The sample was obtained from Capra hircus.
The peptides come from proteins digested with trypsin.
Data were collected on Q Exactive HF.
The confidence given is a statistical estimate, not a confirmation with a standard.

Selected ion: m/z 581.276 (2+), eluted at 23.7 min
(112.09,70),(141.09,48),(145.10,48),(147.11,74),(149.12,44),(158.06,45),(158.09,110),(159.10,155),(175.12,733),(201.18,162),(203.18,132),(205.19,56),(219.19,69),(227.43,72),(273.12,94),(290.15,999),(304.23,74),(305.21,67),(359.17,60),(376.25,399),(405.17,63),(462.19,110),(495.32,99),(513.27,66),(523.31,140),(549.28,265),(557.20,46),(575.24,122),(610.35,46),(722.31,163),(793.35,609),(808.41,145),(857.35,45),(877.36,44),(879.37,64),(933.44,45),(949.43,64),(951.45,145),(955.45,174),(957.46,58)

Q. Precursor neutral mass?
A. 1160.537 Da, from (m/z − 1.00728) × 2.

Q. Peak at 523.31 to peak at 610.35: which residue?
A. Here the gap is 87.04, a match for serine (S) with its residue mass of 87.03.

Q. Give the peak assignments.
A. {"y1": 175.12, "y2": 290.15, "y3": 405.17, "b1": 376.25, "b2": 523.31, "b3": 610.35, "y1-NH3": 158.09, "y2-NH3": 273.12, "y5-CH4SO": 575.24, "y6-CH4SO": 722.31, "b5-CH4SO": 808.41, "a2": 495.32, "parent-CH4SO(2+)": 549.28, "R-NH3 immonium": 112.09, "intact tag": 305.21}

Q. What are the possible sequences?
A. (itraq8)-AFSM(ox)DDR
Match confidence: 0.99

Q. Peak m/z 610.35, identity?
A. The signal at m/z 610.35 is annotated b3: the first 3 residues (AFS), charge 1+.

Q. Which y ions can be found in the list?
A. y1, y2 and y3.

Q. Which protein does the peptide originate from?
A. Toll-interacting protein (TOLLIP, A0A452ECZ8), residues 126 to 132; number of other genes with the same peptide: 1.